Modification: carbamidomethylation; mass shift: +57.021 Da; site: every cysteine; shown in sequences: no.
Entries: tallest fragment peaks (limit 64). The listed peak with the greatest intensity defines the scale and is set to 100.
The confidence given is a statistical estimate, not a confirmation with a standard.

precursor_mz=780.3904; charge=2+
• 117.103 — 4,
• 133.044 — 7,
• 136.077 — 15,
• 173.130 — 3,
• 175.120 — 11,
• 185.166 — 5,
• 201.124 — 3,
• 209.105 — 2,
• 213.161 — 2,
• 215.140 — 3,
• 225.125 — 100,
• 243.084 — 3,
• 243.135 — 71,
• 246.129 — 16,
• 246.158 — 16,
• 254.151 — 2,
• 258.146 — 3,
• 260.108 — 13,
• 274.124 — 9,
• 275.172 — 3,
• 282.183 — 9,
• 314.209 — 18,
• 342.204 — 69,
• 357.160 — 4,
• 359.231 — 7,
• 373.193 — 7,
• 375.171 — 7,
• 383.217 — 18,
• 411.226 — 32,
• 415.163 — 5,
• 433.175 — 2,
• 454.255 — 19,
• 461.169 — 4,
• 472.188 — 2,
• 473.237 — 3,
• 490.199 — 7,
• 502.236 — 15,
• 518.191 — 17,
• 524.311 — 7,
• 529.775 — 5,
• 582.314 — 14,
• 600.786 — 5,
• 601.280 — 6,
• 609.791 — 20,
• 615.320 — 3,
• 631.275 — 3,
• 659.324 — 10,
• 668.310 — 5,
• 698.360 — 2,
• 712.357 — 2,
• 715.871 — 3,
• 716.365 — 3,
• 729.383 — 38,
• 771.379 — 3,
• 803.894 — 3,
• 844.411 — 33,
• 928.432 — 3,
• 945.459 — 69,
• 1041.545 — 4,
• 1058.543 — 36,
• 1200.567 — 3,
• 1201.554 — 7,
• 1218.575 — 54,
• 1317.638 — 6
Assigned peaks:
| m/z | ion |
|---|---|
| 133.044 | immonium C(cam) |
| 175.120 | y_1 |
| 185.166 | internal-LV-CO |
| 209.105 | internal-AH |
| 213.161 | internal-LV |
| 215.140 | a_2 |
| 225.125 | b_2-H2O |
| 243.135 | b_2 |
| 246.129 | internal-CL-CO |
| 246.158 | y_2 |
| 260.108 | internal-VC |
| 274.124 | internal-CL |
| 314.209 | a_3 |
| 342.204 | b_3 |
| 357.160 | internal-CLT-H2O |
| 373.193 | internal-LVC |
| 375.171 | internal-CLT |
| 383.217 | y_3 |
| 454.255 | y_4 |
| 473.237 | y_8^2 |
| 490.199 | internal-CLTD |
| 502.236 | b_4 |
| 529.775 | y_9^2 |
| 582.314 | y_5 |
| 600.786 | y_10-H2O^2 |
| 601.280 | y_10-NH3^2 |
| 609.791 | y_10^2 |
| 615.320 | b_5 |
| 659.324 | y_11^2 |
| 698.360 | b_6-H2O |
| 712.357 | y_6-NH3 |
| 715.871 | y_12^2 |
| 716.365 | b_6 |
| 729.383 | y_6 |
| 771.379 | precursor-H2O^2 |
| 844.411 | y_7 |
| 928.432 | y_8-NH3 |
| 945.459 | y_8 |
| 1058.543 | y_9 |
| 1200.567 | y_10-H2O |
| 1201.554 | y_10-NH3 |
| 1218.575 | y_10 |
| 1317.638 | y_11 |
Putative IDs:
#1 [+42.0106]-SLVCLTDFQAHAR 99%
PTMs: acetylation on the N-terminus; Chemical formula: C67H106N20O21S; Monoisotopic mass: 1558.7562 Da; Source protein: 2-Hydroxyacid oxidase 2 (HAO2, Q9NYQ3); Protein positions: 2-14; Observed mass: 1558.766 Da

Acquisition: Sample species: Homo sapiens. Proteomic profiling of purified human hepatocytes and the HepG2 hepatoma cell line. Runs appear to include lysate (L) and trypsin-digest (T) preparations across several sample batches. Conditions of this sample: method: Q Exactive, LC-MS/MS. Enzymatic digestion was performed using trypsin. Fragmentation technique: HCD.